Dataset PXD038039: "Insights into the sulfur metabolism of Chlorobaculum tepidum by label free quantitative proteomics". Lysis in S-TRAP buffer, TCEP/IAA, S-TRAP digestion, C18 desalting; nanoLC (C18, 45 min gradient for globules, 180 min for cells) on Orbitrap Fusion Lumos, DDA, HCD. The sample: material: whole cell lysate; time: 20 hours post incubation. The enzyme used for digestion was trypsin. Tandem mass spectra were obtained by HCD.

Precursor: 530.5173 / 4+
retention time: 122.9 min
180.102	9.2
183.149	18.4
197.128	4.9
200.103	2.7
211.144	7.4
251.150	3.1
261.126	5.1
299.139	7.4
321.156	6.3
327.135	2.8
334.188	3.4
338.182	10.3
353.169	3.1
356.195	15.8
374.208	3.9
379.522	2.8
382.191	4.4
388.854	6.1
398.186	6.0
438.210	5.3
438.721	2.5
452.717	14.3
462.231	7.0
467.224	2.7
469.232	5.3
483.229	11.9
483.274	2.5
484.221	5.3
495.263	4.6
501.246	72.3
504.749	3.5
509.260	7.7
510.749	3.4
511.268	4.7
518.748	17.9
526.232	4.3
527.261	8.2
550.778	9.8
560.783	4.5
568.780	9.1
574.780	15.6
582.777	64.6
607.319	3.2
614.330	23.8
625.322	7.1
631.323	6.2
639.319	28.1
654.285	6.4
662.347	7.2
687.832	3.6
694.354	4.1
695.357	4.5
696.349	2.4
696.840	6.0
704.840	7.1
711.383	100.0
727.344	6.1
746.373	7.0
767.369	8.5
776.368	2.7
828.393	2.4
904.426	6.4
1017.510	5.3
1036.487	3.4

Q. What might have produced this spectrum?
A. LM[+15.9949]HITDTHAQLMPIYYR (near certain)

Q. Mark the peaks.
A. 711.38 = y(5), 501.25 = y(3), 582.78 = b(10)++, 639.32 = b(11)++, 614.33 = y(4), 183.15 = internal PI-CO, 518.75 = b(9)++, 356.20 = y(5)++, 483.23 = b(8)++, 338.18 = y(2), 299.14 = internal YY-CO, 211.14 = internal PI, 704.84 = b(12)++, 321.16 = y(2)-NH3, 727.34 = b(6), 388.85 = b(10)+++, 398.19 = b(3), 438.21 = internal THAQ, 484.22 = y(3)-NH3, 261.13 = b(2), 197.13 = b(2)-CH4SO, 511.27 = b(4), 694.35 = y(5)-NH3, 374.21 = internal PIY, 334.19 = b(3)-CH4SO, 1036.49 = b(9), 251.15 = internal HI, 327.14 = internal YY, 467.22 = internal HITD, 200.10 = internal AQ, 483.27 = a(4), 828.39 = b(7)